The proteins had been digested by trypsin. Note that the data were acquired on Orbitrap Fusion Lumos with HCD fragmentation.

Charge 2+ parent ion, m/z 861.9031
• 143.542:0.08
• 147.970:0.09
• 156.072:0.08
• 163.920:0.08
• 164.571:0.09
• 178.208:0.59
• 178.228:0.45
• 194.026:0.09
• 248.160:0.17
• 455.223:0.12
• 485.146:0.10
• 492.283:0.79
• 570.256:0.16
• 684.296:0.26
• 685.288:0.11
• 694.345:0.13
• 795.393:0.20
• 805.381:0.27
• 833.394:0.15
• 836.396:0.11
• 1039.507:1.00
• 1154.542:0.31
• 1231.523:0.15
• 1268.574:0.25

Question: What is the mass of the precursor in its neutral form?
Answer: Neutral mass = 2 × (m/z − 1.00728) = 1721.792 Da.

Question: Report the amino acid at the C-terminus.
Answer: Lysine, i.e. K.

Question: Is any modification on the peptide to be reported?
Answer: Yes - cyclisation to pyroglutamate on the N-terminus and a diglycine remnant of ubiquitin on K3.

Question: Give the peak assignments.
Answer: 248.160 (y2), 492.283 (y4), 694.345 (y6), 795.393 (y7), 1039.507 (y9), 1154.542 (y10), 1268.574 (y11), 455.223 (b3), 684.296 (b5), 1231.523 (b10)

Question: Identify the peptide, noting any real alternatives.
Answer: (-17.03)-QTK(+114.04)NDPFTSDPFTK
Est. probability: 0.99

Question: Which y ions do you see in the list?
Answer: y2, y4, y6, y7, y9, y10 and y11.

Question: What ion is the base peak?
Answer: m/z 1039.507 is assigned as y9, that is, the last 9 residues (PFTSDPFTK), charge 1+.

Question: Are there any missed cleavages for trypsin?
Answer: Zero missed sites.